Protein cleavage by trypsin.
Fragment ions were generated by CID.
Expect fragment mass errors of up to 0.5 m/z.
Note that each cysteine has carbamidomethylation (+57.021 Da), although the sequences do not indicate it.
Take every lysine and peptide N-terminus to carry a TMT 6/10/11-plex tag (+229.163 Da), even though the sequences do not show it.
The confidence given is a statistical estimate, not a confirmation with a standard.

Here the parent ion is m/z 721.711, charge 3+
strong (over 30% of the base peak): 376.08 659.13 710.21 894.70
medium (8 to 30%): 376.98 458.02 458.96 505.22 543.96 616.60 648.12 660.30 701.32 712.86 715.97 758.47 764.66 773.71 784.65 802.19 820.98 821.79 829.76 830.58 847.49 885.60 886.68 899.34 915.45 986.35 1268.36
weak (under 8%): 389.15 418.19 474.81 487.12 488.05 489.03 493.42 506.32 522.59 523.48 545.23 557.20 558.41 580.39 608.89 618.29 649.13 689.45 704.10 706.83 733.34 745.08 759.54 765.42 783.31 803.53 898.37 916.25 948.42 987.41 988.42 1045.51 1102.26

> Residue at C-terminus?
Lysine (K)

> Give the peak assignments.
| m/z | ion |
|---|---|
| 710.21 | y11²⁺ |
| 659.13 | b11²⁺ |
| 894.70 | b15²⁺ |
| 376.08 | y1 |
| 885.60 | b15-H2O²⁺ |
| 505.22 | y2 |
| 847.49 | y5 |
| 915.45 | b7 |
| 986.35 | b8 |
| 820.98 | b14-H2O²⁺ |
| 829.76 | b14²⁺ |
| 376.98 | y1 13C |
| 802.19 | b6 |
| 506.32 | y2 13C |
| 418.19 | b2 |
| 987.41 | b8 13C |
| 733.34 | y4 |
| 706.83 | b12-H2O²⁺ |
| 618.29 | y3 |
| 948.42 | y6 |
| 474.81 | y6²⁺ |
| 1045.51 | y7-NH3 |

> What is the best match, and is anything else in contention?
TSPTEGLADNTNDLEK
Assignment confidence: 99%

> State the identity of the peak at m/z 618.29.
Peak at m/z 618.29, assigned y3: the last 3 residues (LEK), charge 1+.

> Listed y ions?
y1, y2, y3, y4, y5, y6 and y11.

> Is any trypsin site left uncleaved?
None.

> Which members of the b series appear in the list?
b2, b6, b7, b8, b11, b14 and b15.